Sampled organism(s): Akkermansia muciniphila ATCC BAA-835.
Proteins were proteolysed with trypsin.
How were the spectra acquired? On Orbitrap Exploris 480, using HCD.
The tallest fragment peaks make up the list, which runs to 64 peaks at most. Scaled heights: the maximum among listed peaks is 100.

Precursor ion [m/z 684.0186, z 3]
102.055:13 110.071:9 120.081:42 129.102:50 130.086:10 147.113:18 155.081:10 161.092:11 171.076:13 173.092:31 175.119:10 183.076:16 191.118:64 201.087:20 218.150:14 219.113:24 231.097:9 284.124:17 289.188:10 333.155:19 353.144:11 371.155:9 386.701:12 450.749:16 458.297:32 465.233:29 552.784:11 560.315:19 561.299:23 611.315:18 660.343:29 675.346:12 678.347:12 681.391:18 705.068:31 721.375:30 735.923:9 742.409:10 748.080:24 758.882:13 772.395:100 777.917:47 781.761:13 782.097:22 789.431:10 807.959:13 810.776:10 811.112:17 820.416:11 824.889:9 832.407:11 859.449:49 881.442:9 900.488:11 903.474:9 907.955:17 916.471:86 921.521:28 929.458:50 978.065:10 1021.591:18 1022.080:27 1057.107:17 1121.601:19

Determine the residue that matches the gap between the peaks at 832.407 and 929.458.
The match is proline (P): gap 97.051, residue mass 97.053.

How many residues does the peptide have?
Residues: 18.

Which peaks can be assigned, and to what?
- y1 +K, 147.11
- y2 +A, 218.15
- y3 +A, 289.19
- y8, 832.41
- y9 +P, 929.46
- y9^2+, 465.23
- y13^2+, 721.38
- y14^2+ +L, 777.92
- y15^2+ +Y, 859.45
- y16^2+ +N, 916.47
- y16^3+, 611.32
- y17^3+ +F, 660.34
- b2 +AF, 219.11
- b3 +N, 333.16
- b9, 1121.60
- b9^2+, 561.30
- b14^2+, 824.89
- b15^2+ +L, 881.44
- y1-H2O, 129.10
- y1-NH3, 130.09
- b9-NH3^2+, 552.78
- b16-H2O^2+, 907.96
- a2, 191.12
- parent-NH3^3+, 678.35
- int. PG, 155.08
- E immonium, 102.06
- F immonium, 120.08

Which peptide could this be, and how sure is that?
1. AFNYLNRKNPGDEELAAK [0.99]
Looks chimeric with: EATSTEASINIARPYVKKPDTVANR/4 at m/z 683.62, with y1 175.12, b2 201.09, y5 560.32, y6 675.35, y7 772.40, y8 900.49